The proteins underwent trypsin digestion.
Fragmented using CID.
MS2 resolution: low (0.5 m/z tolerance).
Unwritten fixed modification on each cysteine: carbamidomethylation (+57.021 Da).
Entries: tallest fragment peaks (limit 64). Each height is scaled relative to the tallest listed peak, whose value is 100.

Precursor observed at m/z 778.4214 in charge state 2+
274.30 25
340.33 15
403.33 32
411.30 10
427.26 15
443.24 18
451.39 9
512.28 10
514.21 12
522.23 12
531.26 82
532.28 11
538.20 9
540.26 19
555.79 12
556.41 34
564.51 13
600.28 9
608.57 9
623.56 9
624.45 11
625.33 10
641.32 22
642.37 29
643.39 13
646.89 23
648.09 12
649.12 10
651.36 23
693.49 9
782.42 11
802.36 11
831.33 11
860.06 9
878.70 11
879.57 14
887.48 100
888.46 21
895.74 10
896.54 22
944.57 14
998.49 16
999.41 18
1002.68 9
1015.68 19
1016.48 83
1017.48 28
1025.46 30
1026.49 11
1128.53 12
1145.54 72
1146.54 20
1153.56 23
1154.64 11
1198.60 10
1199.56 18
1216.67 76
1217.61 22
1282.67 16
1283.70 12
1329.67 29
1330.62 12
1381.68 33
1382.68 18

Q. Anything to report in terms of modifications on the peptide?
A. Modifications to report: none.

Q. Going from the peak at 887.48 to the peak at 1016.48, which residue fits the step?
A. Spacing 129.00 -> glutamate (E), residue mass 129.04.

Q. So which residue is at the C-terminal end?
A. R = arginine.

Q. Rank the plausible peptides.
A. ILIAEELNEQEVR (prob. 99%)

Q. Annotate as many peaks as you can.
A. y7 = 887.48, y8 = 1016.48, y4 = 531.26, y10 = 1216.67, y9 = 1145.54, b12 = 1381.68, y3 = 403.33, b9 = 1025.46, y11 = 1329.67, y8 13C = 1017.48, y2 = 274.30, b6-H2O = 651.36, b10 = 1153.56, b8 = 896.54, y10 13C = 1217.61, y7 13C = 888.46, y9 13C = 1146.54, b5 = 540.26, y10-NH3 = 1199.56, b12 13C = 1382.68, b11 = 1282.67, y8-H2O = 998.49, b3 = 340.33, b8-NH3 = 879.57, b5-H2O = 522.23, y9-NH3 = 1128.53, y11 13C = 1330.62, y4-NH3 = 514.21, b11 13C = 1283.70, b9 13C = 1026.49, b10 13C = 1154.64, b7 = 782.42, y4 13C = 532.28, b4 = 411.30, y10-H2O = 1198.60, a5 = 512.28

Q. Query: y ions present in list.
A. y2, y3, y4, y7, y8, y9, y10 and y11.